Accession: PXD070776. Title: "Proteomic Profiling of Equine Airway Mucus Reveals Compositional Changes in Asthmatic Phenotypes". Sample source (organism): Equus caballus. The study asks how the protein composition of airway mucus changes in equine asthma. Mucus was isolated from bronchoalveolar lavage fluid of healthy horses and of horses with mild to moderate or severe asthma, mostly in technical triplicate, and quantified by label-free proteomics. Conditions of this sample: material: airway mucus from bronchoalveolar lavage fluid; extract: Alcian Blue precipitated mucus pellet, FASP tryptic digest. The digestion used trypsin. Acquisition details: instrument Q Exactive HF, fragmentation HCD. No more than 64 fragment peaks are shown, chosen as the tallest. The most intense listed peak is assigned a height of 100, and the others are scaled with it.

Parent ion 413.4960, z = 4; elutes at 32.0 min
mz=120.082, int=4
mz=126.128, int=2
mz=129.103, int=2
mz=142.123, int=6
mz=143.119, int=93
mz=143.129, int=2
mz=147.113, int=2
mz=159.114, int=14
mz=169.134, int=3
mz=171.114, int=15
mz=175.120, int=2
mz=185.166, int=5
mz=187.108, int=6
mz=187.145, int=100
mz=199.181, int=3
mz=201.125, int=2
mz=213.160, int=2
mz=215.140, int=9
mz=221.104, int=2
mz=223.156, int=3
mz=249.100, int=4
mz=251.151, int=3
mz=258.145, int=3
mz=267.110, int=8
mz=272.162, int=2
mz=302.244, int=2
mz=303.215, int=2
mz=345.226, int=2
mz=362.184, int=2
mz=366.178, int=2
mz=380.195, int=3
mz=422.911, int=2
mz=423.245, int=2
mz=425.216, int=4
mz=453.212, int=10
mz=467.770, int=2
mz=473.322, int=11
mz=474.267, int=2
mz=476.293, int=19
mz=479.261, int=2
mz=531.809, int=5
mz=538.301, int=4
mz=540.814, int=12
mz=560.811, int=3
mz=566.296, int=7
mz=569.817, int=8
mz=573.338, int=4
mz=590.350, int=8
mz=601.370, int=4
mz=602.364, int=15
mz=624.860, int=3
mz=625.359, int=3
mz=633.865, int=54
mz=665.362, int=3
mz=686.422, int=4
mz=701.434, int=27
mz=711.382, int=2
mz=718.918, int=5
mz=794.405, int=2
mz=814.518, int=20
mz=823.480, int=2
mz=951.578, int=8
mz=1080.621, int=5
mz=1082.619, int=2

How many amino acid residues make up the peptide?
Its length is 15 residues.

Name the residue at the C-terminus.
K, lysine.

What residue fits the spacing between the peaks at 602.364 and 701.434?
A difference of 99.070 is observed; it matches valine (V), residue mass 99.068.

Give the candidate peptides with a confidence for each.
#1 TLGISVEHLVEGLRK (confidence 0.99)

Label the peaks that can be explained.
y1 (147.113) | y2 (303.215) | y4 (473.322) | y5 (602.364) | y6 (701.434) | y7 (814.518) | y8 (951.578) | y8 2+ (476.293) | y9 (1080.621) | y9 2+ (540.814) | y10 2+ (590.350) | y11 2+ (633.865) | y11 3+ (422.911) | y13 2+ (718.918) | b2 (215.140) | b3 (272.162) | y1-H2O (129.103) | y9-H2O 2+ (531.809) | y11-H2O 2+ (624.860) | a2 (187.145) | internal LG-CO (143.119) | internal SV-CO (159.114) | internal LG (171.114) | internal LV-CO (185.166) | internal SV (187.108) | internal IS (201.125) | internal LV (213.160) | internal HL-CO (223.156) | internal EH-H2O (249.100) | internal HL (251.151) | internal GIS (258.145) | internal EH (267.110) | internal EHL-H2O (362.184) | internal VEH (366.178) | internal EHL (380.195) | internal SVEH (453.212) | internal VEHL (479.261) | y11 3+ iso1 (423.245) | y11-H2O 2+ iso1 (625.359)